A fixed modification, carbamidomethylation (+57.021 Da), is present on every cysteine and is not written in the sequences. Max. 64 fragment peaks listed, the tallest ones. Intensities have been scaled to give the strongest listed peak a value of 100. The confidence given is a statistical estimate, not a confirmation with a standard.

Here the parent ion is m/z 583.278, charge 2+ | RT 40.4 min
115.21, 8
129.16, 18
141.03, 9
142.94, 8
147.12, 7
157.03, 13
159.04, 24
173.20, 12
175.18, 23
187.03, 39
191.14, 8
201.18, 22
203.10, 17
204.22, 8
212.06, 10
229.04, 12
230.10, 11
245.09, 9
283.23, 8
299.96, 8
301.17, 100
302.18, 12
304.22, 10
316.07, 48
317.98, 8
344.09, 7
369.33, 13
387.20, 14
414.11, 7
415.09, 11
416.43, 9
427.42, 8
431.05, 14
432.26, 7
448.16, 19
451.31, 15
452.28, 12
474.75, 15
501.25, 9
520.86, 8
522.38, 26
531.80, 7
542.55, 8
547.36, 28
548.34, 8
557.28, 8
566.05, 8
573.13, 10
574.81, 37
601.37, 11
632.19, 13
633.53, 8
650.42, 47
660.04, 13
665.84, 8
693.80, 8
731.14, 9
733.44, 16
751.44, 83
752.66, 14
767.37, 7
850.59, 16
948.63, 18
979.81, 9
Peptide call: ADEVTQAFER
Confidence in the match: secure
Alternatives: none close
Monoisotopic mass: 1164.5411 Da; Matched intensity: 32%; Backbone bonds with an ion: 8 of 9; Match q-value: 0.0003; Neutral mass: 1164.541 Da
Marked peaks: 175.18 (y1+), 304.22 (y2+), 451.31 (y3+), 522.38 (y4+), 650.42 (y5+), 751.44 (y6+), 850.59 (y7+), 187.03 (b2+), 316.07 (b3+), 733.44 (y6-H2O+), 387.20 (a4+)

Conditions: The sample was obtained from Methylorubrum extorquens PA1. Enzyme: trypsin. The mass spectrometer used was Orbitrap Fusion, with HCD as the fragmentation method. Fragment m/z values are accurate only to about 0.5.